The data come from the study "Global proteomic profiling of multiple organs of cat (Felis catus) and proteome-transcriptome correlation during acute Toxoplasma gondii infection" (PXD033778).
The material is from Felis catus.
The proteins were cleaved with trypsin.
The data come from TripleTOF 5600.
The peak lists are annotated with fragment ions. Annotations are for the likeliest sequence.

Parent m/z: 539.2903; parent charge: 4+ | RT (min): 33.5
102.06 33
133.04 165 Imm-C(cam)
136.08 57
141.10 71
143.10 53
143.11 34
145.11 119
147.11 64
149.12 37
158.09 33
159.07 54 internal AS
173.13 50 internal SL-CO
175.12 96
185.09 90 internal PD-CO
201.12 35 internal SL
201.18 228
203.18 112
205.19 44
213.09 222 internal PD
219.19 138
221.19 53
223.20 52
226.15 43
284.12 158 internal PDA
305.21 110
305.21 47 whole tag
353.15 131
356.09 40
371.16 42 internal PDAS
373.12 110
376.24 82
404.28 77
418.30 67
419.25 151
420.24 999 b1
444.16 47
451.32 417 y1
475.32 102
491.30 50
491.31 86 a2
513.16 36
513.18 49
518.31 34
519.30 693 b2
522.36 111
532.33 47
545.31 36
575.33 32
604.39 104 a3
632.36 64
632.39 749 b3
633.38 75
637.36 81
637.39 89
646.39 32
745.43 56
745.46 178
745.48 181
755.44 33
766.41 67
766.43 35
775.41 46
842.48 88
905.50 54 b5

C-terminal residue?
Lysine (K).

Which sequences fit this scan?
{"[iTRAQ8plex]-DVLIC[Carbamidomethyl]PDASLEDAK[iTRAQ8plex]": "99%"}

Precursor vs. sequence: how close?
The error is -8.3 ppm relative to the theoretical m/z of 539.2948.